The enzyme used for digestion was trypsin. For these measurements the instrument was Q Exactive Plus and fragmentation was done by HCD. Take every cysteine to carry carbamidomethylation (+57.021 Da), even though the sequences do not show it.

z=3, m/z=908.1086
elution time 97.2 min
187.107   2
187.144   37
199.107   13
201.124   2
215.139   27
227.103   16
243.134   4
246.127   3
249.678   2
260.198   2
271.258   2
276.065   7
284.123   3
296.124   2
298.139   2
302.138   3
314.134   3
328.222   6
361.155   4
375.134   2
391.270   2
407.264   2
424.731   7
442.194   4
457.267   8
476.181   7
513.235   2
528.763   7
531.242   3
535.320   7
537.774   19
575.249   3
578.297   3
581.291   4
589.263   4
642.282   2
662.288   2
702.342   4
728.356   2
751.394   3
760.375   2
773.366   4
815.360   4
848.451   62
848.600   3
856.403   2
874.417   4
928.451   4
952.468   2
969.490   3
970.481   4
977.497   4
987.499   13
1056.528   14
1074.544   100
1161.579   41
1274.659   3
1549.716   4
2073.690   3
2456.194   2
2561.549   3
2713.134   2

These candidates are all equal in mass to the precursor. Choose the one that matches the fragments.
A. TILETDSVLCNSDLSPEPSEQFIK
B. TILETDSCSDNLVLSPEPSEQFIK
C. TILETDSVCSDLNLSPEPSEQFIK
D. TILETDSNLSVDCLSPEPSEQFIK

D: TILETDSNLSVDCLSPEPSEQFIK. The b and y ions that match come to 16 for A, 16 for B, 16 for C and 19 for D.

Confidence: 99%
Peak identities: 260.20 y2, 407.26 y3, 535.32 y4, 751.39 y6, 848.45 y7, 424.73 y7 2+, 977.50 y8, 537.77 y9 2+, 1161.58 y10, 581.29 y10 2+, 1274.66 y11, 1549.72 y13, 215.14 b2, 328.22 b3, 457.27 b4, 760.38 b7, 874.42 b8, 987.50 b9, 1074.54 b10, 528.76 y9-H2O 2+, 856.40 b8-H2O, 969.49 b9-H2O, 970.48 b9-NH3, 1056.53 b10-H2O, 187.14 a2, 187.11 int SV, 199.11 int PE-CO, 201.12 int LS, 227.10 int PE, 243.13 int LE, 276.07 int DC, 296.12 int SPE-H2O, 314.13 int SPE, 361.16 int CLS, 375.13 int VDC, 442.19 int PSEQ, 476.18 int DCLS, 589.26 int PSEQF, 702.34 int PSEQFI